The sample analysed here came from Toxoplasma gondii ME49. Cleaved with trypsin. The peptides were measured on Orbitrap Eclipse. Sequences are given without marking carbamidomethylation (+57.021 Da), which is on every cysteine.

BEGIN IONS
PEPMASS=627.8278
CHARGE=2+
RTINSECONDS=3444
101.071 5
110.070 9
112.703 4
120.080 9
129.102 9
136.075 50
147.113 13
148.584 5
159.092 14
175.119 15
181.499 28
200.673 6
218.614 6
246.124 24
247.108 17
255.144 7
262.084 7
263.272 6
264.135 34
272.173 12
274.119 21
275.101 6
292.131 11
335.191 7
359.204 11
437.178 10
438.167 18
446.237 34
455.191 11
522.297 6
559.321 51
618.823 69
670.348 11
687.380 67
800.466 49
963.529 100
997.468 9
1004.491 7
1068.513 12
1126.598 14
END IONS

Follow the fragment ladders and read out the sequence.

The precursor appears at m/z 627.8278 with charge 2+; its neutral mass is 1253.641 Da.

y series, read from the C-terminus, starting from water plus a proton (19.018):
y1 175.119: +156.101 = R
y2 272.173: +97.054 = P
y3 359.204: +87.031 = S
y4 446.237: +87.033 = S
y5 559.321: +113.084 = L/I
y6 687.380: +128.059 = Q
y7 800.466: +113.086 = L/I
y8 963.529: +163.063 = Y
y9 1126.598: +163.069 = Y
Delta mass, final y ion to intact peptide (MH+): 128.05 = Q

b ions, from the N-terminus, starting at a proton (1.007):
b2 292.131: +291.124 = a gap that may be Q + Y (this step gives no order)
b3 455.191: +163.060 = Y

The spectrum is assigned to QYYLQLSSPR, calculated mass 1253.640 Da. The masses do not tell L from I, so that choice is not read from the ladders.

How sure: very high, 99%
Labelled peaks: 101.07 (a1) | 136.08 (immonium Y) | 175.12 (y1) | 255.14 (y2-NH3) | 264.14 (a2) | 272.17 (y2) | 274.12 (b2-H2O) | 275.10 (b2-NH3) | 292.13 (b2) | 335.19 (y6-H2O 2+) | 359.20 (y3) | 438.17 (b3-NH3) | 446.24 (y4) | 455.19 (b3) | 559.32 (y5) | 618.82 (parent-H2O 2+) | 670.35 (y6-NH3) | 687.38 (y6) | 800.47 (y7) | 963.53 (y8) | 1126.60 (y9)